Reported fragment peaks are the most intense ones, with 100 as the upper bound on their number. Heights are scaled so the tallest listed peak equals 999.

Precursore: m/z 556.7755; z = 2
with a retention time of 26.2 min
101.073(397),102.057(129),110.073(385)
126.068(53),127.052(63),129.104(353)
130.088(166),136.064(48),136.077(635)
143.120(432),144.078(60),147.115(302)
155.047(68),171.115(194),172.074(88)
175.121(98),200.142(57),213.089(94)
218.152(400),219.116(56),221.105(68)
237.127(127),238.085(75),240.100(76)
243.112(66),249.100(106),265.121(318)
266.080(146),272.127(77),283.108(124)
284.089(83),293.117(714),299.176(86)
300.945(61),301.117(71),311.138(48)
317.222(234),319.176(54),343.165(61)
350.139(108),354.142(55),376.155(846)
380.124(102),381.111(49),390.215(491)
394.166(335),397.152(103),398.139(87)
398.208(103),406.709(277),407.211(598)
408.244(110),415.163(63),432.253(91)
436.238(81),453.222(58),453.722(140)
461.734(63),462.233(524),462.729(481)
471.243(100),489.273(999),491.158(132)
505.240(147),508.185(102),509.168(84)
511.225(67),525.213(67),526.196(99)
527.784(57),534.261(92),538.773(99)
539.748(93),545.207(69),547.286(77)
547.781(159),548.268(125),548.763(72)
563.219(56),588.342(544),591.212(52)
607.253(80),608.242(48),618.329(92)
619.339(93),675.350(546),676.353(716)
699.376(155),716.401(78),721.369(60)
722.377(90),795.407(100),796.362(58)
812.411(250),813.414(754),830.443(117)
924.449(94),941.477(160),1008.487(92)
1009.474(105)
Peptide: unknown
Observed mass: 1111.536 Da

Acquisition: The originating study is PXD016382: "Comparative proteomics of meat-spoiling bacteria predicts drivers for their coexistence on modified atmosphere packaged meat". Conditions of this sample: material: bacterial cells; medium: meat simulation medium; time: exponential growth phase. For digestion, trypsin was used. Which instrument and fragmentation? Q Exactive HF-X and HCD.